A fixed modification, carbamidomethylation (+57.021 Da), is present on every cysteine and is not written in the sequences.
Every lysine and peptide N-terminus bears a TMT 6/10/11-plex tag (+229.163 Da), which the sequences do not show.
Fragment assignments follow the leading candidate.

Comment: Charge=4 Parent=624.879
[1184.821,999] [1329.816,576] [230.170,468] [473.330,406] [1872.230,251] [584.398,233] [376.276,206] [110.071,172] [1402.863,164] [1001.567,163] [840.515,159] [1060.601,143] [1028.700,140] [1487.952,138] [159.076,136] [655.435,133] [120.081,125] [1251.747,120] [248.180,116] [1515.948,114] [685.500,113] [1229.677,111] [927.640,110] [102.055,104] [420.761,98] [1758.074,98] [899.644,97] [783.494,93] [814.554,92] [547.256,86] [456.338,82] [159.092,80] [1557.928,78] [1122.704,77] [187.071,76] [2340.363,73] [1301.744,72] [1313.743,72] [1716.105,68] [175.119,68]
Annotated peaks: 102.055 (imm. E); 230.170 (cleaved tag); 376.276 (y1); 456.338 (b2); 473.330 (y2); 584.398 (b3); 655.435 (b4); 783.494 (b5); 840.515 (b6); 1329.816 (y8); 1557.928 (y10)
Assignment: LLQAQGVEVPSKDSLPK (99%)
PTMs: only the fixed ones
Molecular formula: C104[13C]12H197N24[15N]3O32
Calculated mass: 2495.4932 Da
Cleavages seen: 9 of 16
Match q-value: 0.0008
Protein's organism: Homo sapiens
Precursor neutral mass: 2495.487 Da
Order not fixed by the main ion series: L1-L2, E8-V9, P10-L15

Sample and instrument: The biological source of the sample is Homo sapiens. Biopsies lysed in 8 M urea, homogenized, reduced/alkylated, trypsin digested, TMT-11plex labelled and pooled; offline reverse-phase fractionation (discovery cohort); TiO2 phosphopeptide enrichment; Easy nLC 1200 nanoflow LC on Q Exactive HF-X, HCD; MaxQuant search. Sample conditions: material: esophageal biopsy; multiplexed: Barrett's esophagus, paired adjacent normal and non-Barrett's control biopsies. Proteins were digested with trypsin. Tandem mass spectra were obtained on Q Exactive HF-X. Processing: isotope clusters collapsed and converted to charge 1; other peaks left as measured.